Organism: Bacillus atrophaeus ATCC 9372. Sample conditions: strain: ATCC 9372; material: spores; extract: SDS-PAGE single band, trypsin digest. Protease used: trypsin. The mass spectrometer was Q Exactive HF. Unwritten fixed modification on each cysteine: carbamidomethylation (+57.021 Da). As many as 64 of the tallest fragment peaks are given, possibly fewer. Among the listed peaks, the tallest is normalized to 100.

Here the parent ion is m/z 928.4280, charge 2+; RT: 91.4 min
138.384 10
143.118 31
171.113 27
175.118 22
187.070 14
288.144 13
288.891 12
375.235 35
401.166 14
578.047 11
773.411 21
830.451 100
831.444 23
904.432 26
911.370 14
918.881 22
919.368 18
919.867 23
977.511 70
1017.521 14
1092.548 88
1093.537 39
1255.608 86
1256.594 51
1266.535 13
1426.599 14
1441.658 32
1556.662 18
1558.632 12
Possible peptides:
1. GLEDGEYDFGGQNVTVR	almost certain
Chemical formula: C79H118N22O30
Error: +1.6 ppm
Cleavages seen: 9 of 16
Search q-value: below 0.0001
Protein match: N-acetylglucosamine-6-phosphate deacetylase (BATR1942_15410, A0ABM5M1L3)
Protein positions: 287-303
Taxon: Bacillus atrophaeus
Measured neutral mass: 1854.841 Da
Residues whose order the peaks leave open: G1-L2, E3-D4, G5-E6, G11-V14, T15-V16
What each peak is:
  175.118 y1
  375.235 y3
  773.411 y7
  830.451 y8
  977.511 y9
  1092.548 y10
  1255.608 y11
  1441.658 y13
  171.113 b2
  143.118 a2
  187.070 int(GE)